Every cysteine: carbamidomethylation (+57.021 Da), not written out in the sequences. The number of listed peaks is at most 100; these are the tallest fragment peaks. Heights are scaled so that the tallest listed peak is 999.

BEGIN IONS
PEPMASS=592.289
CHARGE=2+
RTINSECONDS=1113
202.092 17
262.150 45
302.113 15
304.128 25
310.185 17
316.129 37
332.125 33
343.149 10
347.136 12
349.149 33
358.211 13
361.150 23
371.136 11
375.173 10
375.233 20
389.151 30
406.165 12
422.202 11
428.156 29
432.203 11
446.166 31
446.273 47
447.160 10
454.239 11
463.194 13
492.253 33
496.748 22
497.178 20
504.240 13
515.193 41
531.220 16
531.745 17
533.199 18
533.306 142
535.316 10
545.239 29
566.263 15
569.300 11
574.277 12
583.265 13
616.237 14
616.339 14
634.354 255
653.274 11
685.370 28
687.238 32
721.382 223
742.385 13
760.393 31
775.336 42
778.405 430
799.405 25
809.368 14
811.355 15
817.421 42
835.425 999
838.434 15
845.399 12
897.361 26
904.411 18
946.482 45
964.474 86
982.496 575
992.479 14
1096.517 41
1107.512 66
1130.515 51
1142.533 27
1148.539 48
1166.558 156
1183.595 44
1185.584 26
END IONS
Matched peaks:
  262.150 y2
  375.233 y3
  446.273 y4
  533.306 y5
  634.354 y6
  721.382 y7
  778.405 y8
  835.425 y9
  982.496 y10
  1096.517 y11
  349.149 b3
  406.165 b4
  463.194 b5
  358.211 y3-NH3
  616.339 y6-H2O
  760.393 y8-H2O
  817.421 y9-H2O
  964.474 y10-H2O
  332.125 b3-NH3
  389.151 b4-NH3
  446.166 b5-NH3
  533.199 b6-NH3
  904.411 b10-H2O
Interpretation: SNFGGSTSAISR - secure, 99%
Molecular formula: C48H78N16O19 | Theoretical neutral mass: 1182.5629 Da | Explained intensity: 72% | Bond coverage: 10 of 11 | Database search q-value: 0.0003 | Protein: TonB-linked outer membrane protein, SusC/RagA family (SAMN05444388_103393, A0A1M5LAZ5) | Position in protein: 157-168 | Neutral mass: 1182.563 Da

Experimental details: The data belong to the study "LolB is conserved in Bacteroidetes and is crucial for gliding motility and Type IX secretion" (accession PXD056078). This sample is of Flavobacterium johnsoniae origin. The protease used was trypsin. The experiment used timsTOF Pro as its mass spectrometer.